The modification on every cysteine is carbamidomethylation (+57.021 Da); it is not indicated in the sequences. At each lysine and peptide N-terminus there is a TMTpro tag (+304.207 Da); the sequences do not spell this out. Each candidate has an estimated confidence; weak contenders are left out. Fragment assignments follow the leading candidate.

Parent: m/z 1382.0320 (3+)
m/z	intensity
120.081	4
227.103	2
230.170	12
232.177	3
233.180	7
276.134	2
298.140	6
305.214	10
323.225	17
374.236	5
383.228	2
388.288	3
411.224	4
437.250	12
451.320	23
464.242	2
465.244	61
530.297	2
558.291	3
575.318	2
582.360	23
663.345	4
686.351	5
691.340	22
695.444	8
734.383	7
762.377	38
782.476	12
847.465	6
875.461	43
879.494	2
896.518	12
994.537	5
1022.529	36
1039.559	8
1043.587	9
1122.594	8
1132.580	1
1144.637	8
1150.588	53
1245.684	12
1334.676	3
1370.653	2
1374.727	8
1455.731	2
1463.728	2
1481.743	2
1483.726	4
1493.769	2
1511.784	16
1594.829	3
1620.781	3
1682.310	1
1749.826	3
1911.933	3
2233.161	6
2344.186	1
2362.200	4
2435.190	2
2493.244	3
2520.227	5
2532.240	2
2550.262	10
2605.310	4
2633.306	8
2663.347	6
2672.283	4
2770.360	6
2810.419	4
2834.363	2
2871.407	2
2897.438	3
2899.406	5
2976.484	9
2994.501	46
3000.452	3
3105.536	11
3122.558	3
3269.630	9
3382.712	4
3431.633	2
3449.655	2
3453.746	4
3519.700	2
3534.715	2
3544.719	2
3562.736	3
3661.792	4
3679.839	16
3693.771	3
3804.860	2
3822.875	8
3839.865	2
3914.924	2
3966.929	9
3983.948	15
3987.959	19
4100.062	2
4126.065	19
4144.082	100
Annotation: 451.320 (y1 +K); 582.360 (y2 +M); 695.444 (y3 +I); 782.476 (y4 +S); 896.518 (y5 +N); 1043.587 (y6 +F); 1144.637 (y7 +T); 1245.684 (y8 +T); 1374.727 (y9 +E); 1511.784 (y10 +H); 383.228 (y4-NH3²⁺); 879.494 (y5-NH3); 1493.769 (y10-H2O); 1911.933 (y14-NH3); 2672.283 (y21-H2O); 120.081 (imm. F); 305.214 (whole tag)
Peptide matches:
#1 FRCPEALFQPSFLGMESCGIHETTFNSIMK isolated at M+1 (confidence 85%)
Modifications: only the fixed ones | Calculated mass: 4142.0383 Da | Intensity explained: 17% | Bond coverage: 10 of 29 | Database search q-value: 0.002 | Measured neutral mass: 4143.074 Da (M+1 peak)

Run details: Species of origin: Rattus norvegicus. Enzyme used for proteolysis: trypsin. The data come from Q Exactive HF.